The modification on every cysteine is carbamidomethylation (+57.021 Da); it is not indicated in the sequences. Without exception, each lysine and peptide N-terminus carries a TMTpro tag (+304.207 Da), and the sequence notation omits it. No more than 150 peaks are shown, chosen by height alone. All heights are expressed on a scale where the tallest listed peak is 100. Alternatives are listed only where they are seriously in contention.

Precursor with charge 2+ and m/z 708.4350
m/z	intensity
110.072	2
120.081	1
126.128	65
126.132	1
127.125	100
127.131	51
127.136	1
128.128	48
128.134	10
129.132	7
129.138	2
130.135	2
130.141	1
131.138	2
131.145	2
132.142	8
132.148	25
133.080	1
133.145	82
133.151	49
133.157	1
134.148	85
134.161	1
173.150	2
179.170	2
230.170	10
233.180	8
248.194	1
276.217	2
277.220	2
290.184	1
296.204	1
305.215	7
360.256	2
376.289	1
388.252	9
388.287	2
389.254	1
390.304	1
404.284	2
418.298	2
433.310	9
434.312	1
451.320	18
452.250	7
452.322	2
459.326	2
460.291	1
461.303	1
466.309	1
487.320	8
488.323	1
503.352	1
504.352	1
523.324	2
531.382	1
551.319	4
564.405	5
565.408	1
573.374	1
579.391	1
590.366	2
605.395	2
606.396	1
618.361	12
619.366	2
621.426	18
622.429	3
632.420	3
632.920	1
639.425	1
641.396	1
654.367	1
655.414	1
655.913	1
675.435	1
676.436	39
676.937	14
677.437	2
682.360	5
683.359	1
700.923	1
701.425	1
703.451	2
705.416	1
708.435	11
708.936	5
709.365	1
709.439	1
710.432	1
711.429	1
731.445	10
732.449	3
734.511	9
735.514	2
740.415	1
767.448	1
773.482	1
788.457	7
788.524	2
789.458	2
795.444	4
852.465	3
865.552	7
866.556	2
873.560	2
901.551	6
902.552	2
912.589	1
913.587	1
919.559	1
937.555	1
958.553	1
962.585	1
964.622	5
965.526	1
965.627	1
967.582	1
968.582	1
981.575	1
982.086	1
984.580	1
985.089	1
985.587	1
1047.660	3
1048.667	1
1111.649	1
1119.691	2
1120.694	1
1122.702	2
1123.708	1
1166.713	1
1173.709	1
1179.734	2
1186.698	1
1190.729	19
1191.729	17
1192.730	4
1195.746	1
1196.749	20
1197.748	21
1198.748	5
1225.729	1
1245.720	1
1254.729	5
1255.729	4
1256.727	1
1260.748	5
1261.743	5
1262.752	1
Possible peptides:
* M[Oxidation]VMLGLK, confident, 99%
Modified residues: oxidation on M1
Chemical formula: C51[13C]14H116N10[15N]4O15S2
Calculated mass: 1414.8537 Da
Precursor error: +1.2 ppm
Share of listed intensity explained: 77%
Bond coverage: 6 of 6
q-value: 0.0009
Measured neutral mass: 1414.855 Da
Residues the ladder does not order: none
Interpreted peaks: 127.13 (tag reporter), 134.15 (tag reporter), 133.15 (tag reporter), 126.13 (tag reporter), 127.13 (tag reporter), 133.15 (tag reporter), 128.13 (tag reporter), 676.44 (precursor-CH4SO 2+), 132.15 (tag reporter), 451.32 (y1), 621.43 (y3), 676.94 (precursor-CH4SO 2+ isotope), 618.36 (b3-CH4SO), 708.44 (precursor 2+), 731.45 (b4-CH4SO), 128.13 (tag reporter), 734.51 (y4), 433.31 (y1-H2O), 487.32 (b2-CH4SO), 132.14 (tag reporter), 865.55 (y5), 305.22 (intact tag), 129.13 (tag reporter), 452.25 (b1), 901.55 (b6-CH4SO), 564.41 (y2), 682.36 (b3), 708.94 (precursor 2+ isotope), 964.62 (y6), 551.32 (b2), 795.44 (b4), 622.43 (y3 isotope), 852.47 (b5), 732.45 (b4-CH4SO isotope), 131.15 (tag reporter), 619.37 (b3-CH4SO isotope), 129.14 (tag reporter), 131.14 (tag reporter), 866.56 (y5 isotope), 735.51 (y4 isotope), 452.32 (y1 isotope), 523.32 (a2), 677.44 (precursor-CH4SO 2+ 2nd isotope), 902.55 (b6-CH4SO isotope), 130.14 (tag reporter), 127.14 (tag reporter), 133.16 (tag reporter), 126.13 (tag reporter), 767.45 (a4), 683.36 (b3 isotope), 488.32 (b2-CH4SO isotope), 654.37 (a3), 965.63 (y6 isotope), 565.41 (y2 isotope), 709.44 (precursor 2+ 2nd isotope), 130.14 (tag reporter), 434.31 (y1-H2O isotope), 134.16 (tag reporter)

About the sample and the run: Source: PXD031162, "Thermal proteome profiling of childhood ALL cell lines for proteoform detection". The sample under study is from Homo sapiens. Cells heated 3 min at 8 temperatures (41–63 °C), freeze-thaw lysis, soluble fraction digested with Lys-C/trypsin, TMTpro 16-plex labeled (two cell lines per set), HiRIEF fractionation (pI 3-10), nanoLC C18 on Q Exactive HF, DDA top5 HCD. Enzyme: trypsin. Spectra from Q Exactive HF, fragmentation method HCD.